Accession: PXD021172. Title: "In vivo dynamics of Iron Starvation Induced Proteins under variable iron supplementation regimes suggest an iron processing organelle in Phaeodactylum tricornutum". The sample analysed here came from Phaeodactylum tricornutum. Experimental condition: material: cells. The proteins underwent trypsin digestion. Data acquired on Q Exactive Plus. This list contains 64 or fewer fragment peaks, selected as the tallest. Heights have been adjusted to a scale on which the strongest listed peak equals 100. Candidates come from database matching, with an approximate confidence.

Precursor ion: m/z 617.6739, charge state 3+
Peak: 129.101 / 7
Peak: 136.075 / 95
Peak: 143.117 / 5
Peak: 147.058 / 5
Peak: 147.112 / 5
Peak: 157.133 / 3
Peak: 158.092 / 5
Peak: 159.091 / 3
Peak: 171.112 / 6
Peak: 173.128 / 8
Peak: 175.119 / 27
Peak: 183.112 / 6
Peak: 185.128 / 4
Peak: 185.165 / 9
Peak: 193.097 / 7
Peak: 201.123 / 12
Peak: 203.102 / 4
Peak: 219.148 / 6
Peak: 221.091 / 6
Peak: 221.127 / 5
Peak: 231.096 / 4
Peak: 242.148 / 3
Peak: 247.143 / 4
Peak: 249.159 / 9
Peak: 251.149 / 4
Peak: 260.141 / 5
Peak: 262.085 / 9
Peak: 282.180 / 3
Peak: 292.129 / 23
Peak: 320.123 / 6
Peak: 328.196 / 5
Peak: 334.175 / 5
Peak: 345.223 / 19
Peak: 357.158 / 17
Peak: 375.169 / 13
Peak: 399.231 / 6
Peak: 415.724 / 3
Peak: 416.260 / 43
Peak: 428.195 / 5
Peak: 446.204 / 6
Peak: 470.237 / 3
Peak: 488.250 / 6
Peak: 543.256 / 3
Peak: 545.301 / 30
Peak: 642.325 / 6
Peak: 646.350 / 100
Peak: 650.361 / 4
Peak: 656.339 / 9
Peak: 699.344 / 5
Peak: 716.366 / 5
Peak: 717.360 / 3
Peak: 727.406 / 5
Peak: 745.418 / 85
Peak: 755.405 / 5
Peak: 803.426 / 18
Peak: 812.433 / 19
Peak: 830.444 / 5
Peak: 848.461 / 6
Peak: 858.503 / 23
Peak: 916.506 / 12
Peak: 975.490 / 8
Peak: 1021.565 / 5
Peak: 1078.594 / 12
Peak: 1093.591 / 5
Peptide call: unassigned
Measured neutral mass: 1850.000 Da